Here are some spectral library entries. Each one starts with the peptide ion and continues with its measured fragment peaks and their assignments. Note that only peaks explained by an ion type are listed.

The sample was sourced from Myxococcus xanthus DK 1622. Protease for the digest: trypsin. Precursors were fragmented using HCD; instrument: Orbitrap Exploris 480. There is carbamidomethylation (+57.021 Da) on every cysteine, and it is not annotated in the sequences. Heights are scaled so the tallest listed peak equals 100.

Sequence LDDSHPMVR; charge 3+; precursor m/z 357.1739
251.643   12 = y4 2+
274.187   11 = y2
320.174   16 = y5 2+
363.688   14 = y6 2+
388.205   6 = y3-NH3
405.228   5 = y3
412.196   5 = y7-H2O 2+
421.207   22 = y7 2+
455.152   7 = DDSH internal
469.708   9 = y8-H2O 2+
478.717   59 = y8 2+
485.255   6 = y4-NH3
502.281   100 = y4
639.340   9 = y5
Assignment confidence: 0.99

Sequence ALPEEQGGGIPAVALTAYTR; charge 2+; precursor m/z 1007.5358
276.167   2 = y2
356.145   17 = PEE internal
439.229   6 = y3
484.203   15 = PEEQ internal
510.269   4 = y4
540.266   3 = b5
611.317   7 = y5
668.323   4 = b6
724.400   6 = y6
782.373   2 = b8
839.389   8 = b9
906.476   6 = y18-H2O 2+
906.959   7 = y18-NH3 2+
915.475   59 = y18 2+
924.479   4 = a10
934.464   3 = b10-H2O
952.475   13 = b10
965.551   2 = y9
1062.595   100 = y10
1175.666   5 = y11
1219.634   2 = b13
1232.695   8 = y12
1289.720   10 = y13
1346.742   26 = y14
1474.806   14 = y15
1603.836   6 = y16
1829.927   2 = y18
Assignment confidence: 0.99

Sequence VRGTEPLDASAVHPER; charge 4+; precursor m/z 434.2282
256.094   8 = DAS-H2O internal
256.177   5 = b2
263.143   5 = b5-H2O 2+
269.640   15 = y4 2+
272.148   5 = b5 2+
274.102   8 = DAS internal
311.670   13 = b6-H2O 2+
319.175   8 = y5 2+
320.674   29 = b6 2+
326.172   13 = PLD internal
345.140   9 = DASA internal
354.693   10 = y6 2+
384.189   3 = y3-NH3
395.202   3 = SAVH internal
396.235   7 = b4-H2O
397.875   17 = y11 3+
398.209   42 = y7 2+
401.215   55 = y3
414.248   14 = b4
444.217   4 = RGTE internal
482.240   7 = y9-H2O 2+
491.241   50 = y9 2+
515.294   18 = a5
525.284   5 = b5-H2O
538.273   45 = y4
543.289   100 = b5
547.782   11 = y10 2+
587.305   3 = y11-H2O 2+
596.314   6 = y11 2+
637.343   18 = y5
640.343   18 = b6
708.377   14 = y6
753.423   10 = b7
795.410   15 = y7
866.450   6 = y8
868.458   3 = b8
981.471   7 = y9
Assignment confidence: 0.99

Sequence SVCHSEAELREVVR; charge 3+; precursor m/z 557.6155
270.104   4 = CH-CO internal
274.186   2 = y2
298.099   8 = CH internal
347.137   6 = b3
373.260   2 = y3
386.246   44 = y6 2+
442.238   25 = y11 3+
456.202   3 = a4
484.200   3 = b4
486.289   12 = y8 2+
495.581   95 = y12 3+
502.304   2 = y4
528.606   11 = y13 3+
550.804   11 = y9 2+
551.612   12 = precursor-H2O 3+
585.325   3 = y10-H2O 2+
594.323   61 = y10 2+
649.805   2 = b11 2+
653.849   4 = y11-H2O 2+
654.339   4 = y11-NH3 2+
662.853   75 = y11 2+
733.874   3 = y12-H2O 2+
734.361   8 = y12-NH3 2+
742.869   100 = y12 2+
754.463   3 = y6-NH3
900.356   6 = b8
971.568   2 = y8
1170.621   3 = y10-NH3
Assignment confidence: 0.99